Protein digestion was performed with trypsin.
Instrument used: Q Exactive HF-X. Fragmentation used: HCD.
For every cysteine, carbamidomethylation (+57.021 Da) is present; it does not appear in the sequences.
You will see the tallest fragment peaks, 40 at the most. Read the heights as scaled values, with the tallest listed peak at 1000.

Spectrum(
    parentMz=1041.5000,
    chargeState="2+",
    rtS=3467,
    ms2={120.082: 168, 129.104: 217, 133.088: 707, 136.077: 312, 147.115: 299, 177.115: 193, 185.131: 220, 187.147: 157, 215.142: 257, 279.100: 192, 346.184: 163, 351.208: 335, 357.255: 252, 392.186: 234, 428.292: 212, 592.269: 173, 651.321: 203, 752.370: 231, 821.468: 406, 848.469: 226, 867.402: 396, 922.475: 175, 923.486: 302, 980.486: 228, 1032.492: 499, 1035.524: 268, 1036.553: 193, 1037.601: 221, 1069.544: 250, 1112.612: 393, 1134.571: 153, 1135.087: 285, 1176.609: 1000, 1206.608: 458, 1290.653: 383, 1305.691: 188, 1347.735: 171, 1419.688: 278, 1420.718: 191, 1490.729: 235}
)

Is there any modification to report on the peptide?
Yes, the peptide has oxidation on M16.

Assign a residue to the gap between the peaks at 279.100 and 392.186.
Observed difference: 113.086. Matching residue: leucine or isoleucine (L/I). Residue mass: 113.084.

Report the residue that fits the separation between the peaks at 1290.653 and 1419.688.
The separation is 129.035, consistent with glutamate (E) at residue mass 129.043.

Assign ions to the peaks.
136.077,immonium Y
279.100,b2+
392.186,b3+
592.269,b5+
651.321,y5+
752.370,y6+
867.402,y7+
980.486,y8+
1032.492,precursor-H2O++
1112.612,y10-CH4SO+
1176.609,y10+
1290.653,y11+
1419.688,y12+
1490.729,y13+

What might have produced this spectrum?
YDIAEAENPVIDTLEM(+15.99)SR - 0.99